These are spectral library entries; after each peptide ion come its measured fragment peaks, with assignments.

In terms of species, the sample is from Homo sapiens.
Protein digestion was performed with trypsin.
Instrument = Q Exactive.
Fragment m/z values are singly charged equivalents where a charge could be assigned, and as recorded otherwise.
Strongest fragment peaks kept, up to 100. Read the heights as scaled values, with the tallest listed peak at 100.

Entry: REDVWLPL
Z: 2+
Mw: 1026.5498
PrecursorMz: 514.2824
mz_array: [112.087, 120.081, 129.066, 129.103, 130.065, 136.076, 147.113, 157.109, 159.092, 166.087, 175.120, 181.084, 183.150, 187.087, 187.145, 201.123, 211.145, 229.155, 342.239, 343.667, 384.151, 401.178, 471.018, 483.220, 500.247, 569.266, 601.401, 658.330, 669.301, 670.337, 685.341, 686.326, 740.408, 754.387, 771.415, 799.409]
intensity_array: [1, 6, 1, 2, 4, 2, 2, 1, 6, 2, 3, 1, 4, 3, 2, 1, 2, 100, 1, 1, 2, 16, 1, 2, 12, 1, 3, 9, 2, 1, 2, 33, 2, 2, 43, 26]
ion: ["R-NH3 immonium", null, null, null, null, null, null, null, "W immonium", null, null, null, null, null, null, null, "y2-H2O", "y2", "y3", "b5++", "b3-NH3", "b3", null, "b4-NH3", "b4", null, null, "a5", "b5-NH3", null, null, "b5", null, null, "a6", "b6"]
Estimated probability: 95%

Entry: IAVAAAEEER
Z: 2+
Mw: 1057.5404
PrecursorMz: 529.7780
mz_array: [101.072, 102.055, 104.053, 115.087, 116.071, 119.082, 120.081, 127.087, 129.066, 129.103, 130.087, 133.043, 133.061, 135.039, 136.076, 141.102, 143.082, 143.118, 147.113, 154.050, 155.082, 157.098, 157.134, 158.092, 161.092, 169.098, 169.134, 171.077, 171.113, 173.129, 175.119, 183.113, 185.129, 187.109, 187.145, 189.088, 191.085, 195.077, 196.145, 197.129, 199.108, 199.181, 201.124, 212.104, 214.155, 215.139, 224.140, 226.155, 227.176, 230.114, 239.176, 240.098, 240.135, 242.150, 243.109, 243.135, 244.094, 244.166, 246.127, 262.152, 272.172, 284.197, 304.162, 329.182, 337.154, 371.240, 388.220, 429.247, 431.242, 433.207, 500.220, 521.762, 562.245, 577.259, 593.314, 603.287, 629.324, 631.354, 633.287, 690.323, 702.276, 704.321, 706.296, 730.356, 758.362, 770.381, 775.358, 789.308, 815.345, 819.383, 833.365, 844.425, 855.414, 868.429, 874.425, 915.518, 945.461, 959.416, 977.553, 1056.523]
intensity_array: [29, 22, 10, 11, 22, 23, 9, 15, 12, 90, 21, 20, 20, 12, 40, 18, 55, 36, 36, 9, 8, 10, 50, 13, 14, 17, 9, 11, 28, 47, 78, 16, 76, 13, 31, 10, 17, 15, 17, 18, 8, 40, 25, 11, 12, 14, 13, 18, 11, 100, 8, 11, 21, 15, 12, 10, 10, 49, 9, 15, 17, 14, 21, 9, 23, 8, 50, 10, 12, 11, 15, 11, 8, 23, 35, 38, 10, 12, 29, 26, 8, 61, 16, 58, 17, 12, 81, 40, 10, 23, 19, 11, 16, 9, 39, 10, 22, 17, 8, 12]
ion: [null, "E immonium", null, null, null, null, null, null, null, null, null, null, null, null, null, null, null, null, null, null, null, null, "a2", "y1-NH3", null, null, null, null, null, null, "y1", null, "b2", null, null, null, null, null, null, null, null, null, null, null, null, null, null, null, null, null, null, null, null, "internal-AVA", null, null, null, null, null, null, null, "b3", "y2", null, null, null, null, null, null, "y3", null, null, "y4", null, null, null, null, null, "y5", null, null, "y6", null, null, null, null, "y7", null, null, null, null, null, null, null, "y8", null, "y9", null, null, null]
Estimated probability: 99%

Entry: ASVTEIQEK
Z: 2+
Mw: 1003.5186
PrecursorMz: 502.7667
mz_array: [101.072, 102.055, 104.053, 110.072, 112.087, 113.072, 115.087, 116.071, 120.081, 127.087, 128.107, 129.066, 129.103, 130.087, 131.082, 136.076, 141.066, 143.082, 147.113, 155.082, 155.118, 158.093, 159.077, 159.113, 169.098, 171.077, 173.093, 173.129, 174.058, 175.120, 183.114, 185.166, 186.088, 186.124, 187.108, 189.088, 195.078, 197.129, 198.088, 199.182, 201.124, 203.103, 204.134, 212.140, 213.087, 213.123, 215.139, 225.124, 226.119, 226.156, 227.176, 230.150, 231.098, 240.099, 240.135, 242.151, 243.133, 244.167, 245.077, 248.160, 258.109, 258.145, 276.156, 301.187, 306.160, 312.156, 329.195, 330.167, 341.180, 344.183, 371.192, 386.204, 387.187, 388.137, 404.216, 435.202, 449.237, 452.750, 458.244, 472.241, 494.270, 517.296, 563.297, 574.307, 614.326, 628.331, 646.340, 674.321, 687.398, 692.341, 729.365, 747.390, 757.374, 777.370, 789.406, 805.426, 846.458, 876.422, 933.485, 1003.519]
intensity_array: [13, 17, 5, 6, 3, 11, 3, 4, 4, 4, 7, 3, 94, 15, 35, 10, 6, 4, 24, 5, 3, 3, 29, 28, 3, 4, 3, 100, 2, 29, 7, 13, 2, 2, 10, 2, 3, 7, 3, 10, 44, 7, 4, 5, 7, 4, 8, 4, 4, 6, 2, 2, 20, 6, 32, 12, 8, 3, 3, 4, 8, 19, 15, 14, 16, 3, 6, 4, 3, 6, 8, 15, 26, 2, 13, 5, 3, 8, 6, 6, 4, 35, 20, 4, 8, 8, 30, 3, 3, 23, 9, 80, 3, 6, 3, 69, 15, 8, 5, 13]
ion: ["Q immonium", "E immonium", null, null, null, null, null, null, null, null, null, null, "y1-H2O", "y1-NH3", "a2", null, "b2-H2O", null, "y1", null, null, null, "b2", null, null, null, null, null, null, null, null, null, null, null, null, null, null, null, null, null, null, null, null, null, null, null, null, null, null, null, null, "a3", null, null, "b3-H2O", null, null, null, null, null, null, "b3", "y2", null, null, "internal-VTE-H2O", null, "internal-VTE", "b4-H2O", "internal-TEI", "internal-EIQ", "y3-H2O", "y3-NH3", null, "y3", null, null, null, "y8-H2O++", "internal-TEIQ", null, "y4", null, null, null, "y5-H2O", "y5", null, null, null, null, "y6", null, null, null, null, "y7", null, "y8", null]
Estimated probability: 99%